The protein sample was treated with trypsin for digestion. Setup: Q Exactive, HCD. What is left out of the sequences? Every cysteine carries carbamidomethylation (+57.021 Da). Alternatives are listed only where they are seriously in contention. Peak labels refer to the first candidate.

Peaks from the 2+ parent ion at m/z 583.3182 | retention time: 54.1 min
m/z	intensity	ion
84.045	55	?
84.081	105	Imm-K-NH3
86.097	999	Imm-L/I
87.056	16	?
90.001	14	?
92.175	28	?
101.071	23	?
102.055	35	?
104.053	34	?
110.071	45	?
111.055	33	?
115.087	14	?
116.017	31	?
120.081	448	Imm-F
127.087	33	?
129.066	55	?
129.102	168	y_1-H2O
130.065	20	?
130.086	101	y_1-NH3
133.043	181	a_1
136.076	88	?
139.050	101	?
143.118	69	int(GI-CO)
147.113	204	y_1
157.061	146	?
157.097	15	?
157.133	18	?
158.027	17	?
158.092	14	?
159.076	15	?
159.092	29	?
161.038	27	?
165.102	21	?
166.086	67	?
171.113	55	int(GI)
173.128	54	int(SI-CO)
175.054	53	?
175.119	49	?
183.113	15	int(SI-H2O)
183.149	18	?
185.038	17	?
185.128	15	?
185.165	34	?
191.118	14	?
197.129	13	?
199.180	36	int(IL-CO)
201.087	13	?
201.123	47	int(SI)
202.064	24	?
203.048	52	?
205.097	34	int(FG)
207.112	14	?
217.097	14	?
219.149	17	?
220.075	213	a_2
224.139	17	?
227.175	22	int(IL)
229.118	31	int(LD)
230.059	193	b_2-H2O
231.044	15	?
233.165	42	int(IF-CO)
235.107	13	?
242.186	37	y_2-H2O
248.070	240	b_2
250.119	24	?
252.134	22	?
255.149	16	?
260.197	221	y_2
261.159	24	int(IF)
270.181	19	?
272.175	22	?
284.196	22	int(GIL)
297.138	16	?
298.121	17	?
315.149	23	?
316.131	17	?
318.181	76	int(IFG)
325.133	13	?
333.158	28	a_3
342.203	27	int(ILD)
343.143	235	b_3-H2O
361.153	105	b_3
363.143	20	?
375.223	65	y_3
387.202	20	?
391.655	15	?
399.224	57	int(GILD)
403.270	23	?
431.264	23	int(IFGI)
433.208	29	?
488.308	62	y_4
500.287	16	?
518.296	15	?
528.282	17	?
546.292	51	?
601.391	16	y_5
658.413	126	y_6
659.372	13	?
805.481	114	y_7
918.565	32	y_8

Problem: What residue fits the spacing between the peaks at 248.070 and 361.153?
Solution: The residue matching the gap of 113.083 is leucine or isoleucine (L/I), residue mass 113.084.

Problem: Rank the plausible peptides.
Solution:
1. CSIFGILDIK (confidence 99%)

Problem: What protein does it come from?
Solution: asparagine synthase (glutamine-hydrolyzing) (asnB, B6EHL2), residues 2 to 11.

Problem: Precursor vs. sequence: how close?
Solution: The computed m/z is 583.3179; the error is therefore +0.5 ppm.

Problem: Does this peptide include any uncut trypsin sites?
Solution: Missed sites: 0.